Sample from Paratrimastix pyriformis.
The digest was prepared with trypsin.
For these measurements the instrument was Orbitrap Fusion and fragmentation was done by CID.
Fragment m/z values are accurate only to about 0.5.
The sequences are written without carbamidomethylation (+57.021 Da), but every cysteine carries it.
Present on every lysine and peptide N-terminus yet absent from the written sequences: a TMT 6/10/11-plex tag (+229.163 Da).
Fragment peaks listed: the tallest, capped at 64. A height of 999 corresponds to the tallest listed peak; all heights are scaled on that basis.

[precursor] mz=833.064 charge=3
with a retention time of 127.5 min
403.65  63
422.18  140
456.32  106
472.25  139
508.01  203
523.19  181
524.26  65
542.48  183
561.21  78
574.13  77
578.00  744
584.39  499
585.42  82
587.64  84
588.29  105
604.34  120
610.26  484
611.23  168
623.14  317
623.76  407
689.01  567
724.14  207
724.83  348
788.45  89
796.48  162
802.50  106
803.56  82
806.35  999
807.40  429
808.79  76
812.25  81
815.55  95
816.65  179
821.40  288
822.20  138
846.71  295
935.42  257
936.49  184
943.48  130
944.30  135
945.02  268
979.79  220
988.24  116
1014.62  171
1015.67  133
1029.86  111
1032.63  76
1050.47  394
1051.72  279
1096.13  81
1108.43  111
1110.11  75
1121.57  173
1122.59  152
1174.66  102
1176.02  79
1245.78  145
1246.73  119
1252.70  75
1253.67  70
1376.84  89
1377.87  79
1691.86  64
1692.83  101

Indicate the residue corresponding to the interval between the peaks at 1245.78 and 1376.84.
The spacing of 131.06 matches methionine (M), whose residue mass is 131.04.

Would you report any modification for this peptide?
Modifications to report: none.

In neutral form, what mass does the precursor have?
Result 2496.170 Da; calc: (m/z − 1.00728) × 3.

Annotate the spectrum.
y7+	806.35
b10++	689.01
b3+	584.39
y5+	610.26
y7+ 13C	807.40
y9+	1050.47
b11++	724.83
b13++	846.71
y8+	935.42
b7++	508.01
y8+ 13C	936.49
y4+	523.19
y10+	1121.57
b7+	1014.62
y5+ 13C	611.23
b5+	796.48
y10+ 13C	1122.59
b9+	1245.78
y3+	422.18
b6++	472.25
b7+ 13C	1015.67
b6+	943.48
b9+ 13C	1246.73
b16++	988.24
b2+	456.32
b8+	1174.66
b10+	1376.84
y7-H2O+	788.45
b3+ 13C	585.42
b10+ 13C	1377.87
y10++	561.21
y11+	1252.70
y11+ 13C	1253.67
y4+ 13C	524.26
b13+	1691.86
y7++	403.65

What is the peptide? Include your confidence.
  LLQPDFACAMADEPVSTCSR [99%]

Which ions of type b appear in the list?
b2, b3, b5, b6, b7, b8, b9, b10, b11, b13 and b16.

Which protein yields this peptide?
Queuine tRNA-ribosyltransferase accessory subunit 2 (PAPYR_5317, A0ABQ8UHU0), residues 132 to 151.

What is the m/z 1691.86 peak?
Ion b13+ is the peak at m/z 1691.86: the first 13 residues (LLQPDFACAMADE), charge 1+.